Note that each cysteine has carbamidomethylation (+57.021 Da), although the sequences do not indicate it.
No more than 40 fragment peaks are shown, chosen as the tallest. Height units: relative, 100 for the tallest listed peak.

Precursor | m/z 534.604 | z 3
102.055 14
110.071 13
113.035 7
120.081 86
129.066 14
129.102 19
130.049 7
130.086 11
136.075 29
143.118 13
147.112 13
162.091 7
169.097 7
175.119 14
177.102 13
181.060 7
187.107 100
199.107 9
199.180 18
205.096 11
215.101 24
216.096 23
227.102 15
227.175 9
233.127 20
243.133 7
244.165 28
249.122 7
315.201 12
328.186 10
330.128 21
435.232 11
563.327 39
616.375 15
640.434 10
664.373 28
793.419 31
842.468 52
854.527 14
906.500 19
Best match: TNEFGFLETPYRK
Assignment confidence: confident, 99%
Mods: none | Formula: C74H108N18O22 | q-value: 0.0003 | Precursor neutral mass: 1600.790 Da | Residues the ladder does not order: T1-N2, E3-F6, P10-R12
Peaks accounted for: 147.112: y1, 563.327: y4, 664.373: y5, 793.419: y6, 906.500: y7, 216.096: b2, 129.102: y1-H2O, 130.086: y1-NH3, 102.055: imm(E), 120.081: imm(F), 136.075: imm(Y)

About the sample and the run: The protease here was trypsin. Mass spectrometer: Q Exactive. Where isotope peaks gave a fragment's charge, it was converted to its singly charged m/z.